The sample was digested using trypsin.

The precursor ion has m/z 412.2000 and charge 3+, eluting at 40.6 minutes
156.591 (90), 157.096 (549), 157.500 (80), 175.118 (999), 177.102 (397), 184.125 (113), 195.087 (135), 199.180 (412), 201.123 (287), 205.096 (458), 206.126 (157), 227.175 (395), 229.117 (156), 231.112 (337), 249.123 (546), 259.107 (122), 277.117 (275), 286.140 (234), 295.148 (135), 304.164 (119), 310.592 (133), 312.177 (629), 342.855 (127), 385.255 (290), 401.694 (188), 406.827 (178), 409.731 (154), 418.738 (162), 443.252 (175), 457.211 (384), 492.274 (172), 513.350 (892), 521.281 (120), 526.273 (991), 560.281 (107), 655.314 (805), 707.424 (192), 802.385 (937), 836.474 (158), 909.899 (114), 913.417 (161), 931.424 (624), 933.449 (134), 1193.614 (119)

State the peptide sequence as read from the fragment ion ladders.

The 3+ precursor ion, m/z 412.2000, has neutral mass 1233.578 Da.

y-ion series, C-terminus onward, starting at 19.018 (water plus a proton):
y1 175.118: +156.100 = R
y2 312.177: +137.059 = H
y4 526.273: +214.096 = a gap that fits D + V (order open)
y5 655.314: +129.041 = E
y6 802.385: +147.071 = F
y7 931.424: +129.039 = E
How far from the last y ion to MH+? 303.16 = a gap that fits F + R (order open)

Reading from the N-terminal end, the b series starts at a proton (1.007):
b2 205.096: +204.089 = a gap that fits F + G (order open)
b3 304.164: +99.068 = V

Partial sequence: <204.089>VEFE<214.096>HR.

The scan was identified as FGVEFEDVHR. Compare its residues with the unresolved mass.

Gap 204.089 -> FG (204.090)
Gap 214.096 -> DV (214.095)
Calculated mass 1233.578 Da; observed 1233.578 Da.

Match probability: 99%
Interpreted peaks:
| m/z | ion |
|---|---|
| 175.118 | y1 |
| 312.177 | y2 |
| 156.591 | y2^2+ |
| 206.126 | y3^2+ |
| 526.273 | y4 |
| 655.314 | y5 |
| 802.385 | y6 |
| 401.694 | y6^2+ |
| 931.424 | y7 |
| 205.096 | b2 |
| 304.164 | b3 |
| 295.148 | y2-NH3 |
| 913.417 | y7-H2O |
| 457.211 | y7-H2O^2+ |
| 177.102 | a2 |
| 157.096 | internal GV |
| 201.123 | internal VE-CO |
| 229.117 | internal VE |
| 249.123 | internal EF-CO |
| 259.107 | internal EF-H2O |
| 277.117 | internal EF |
| 286.140 | internal GVE |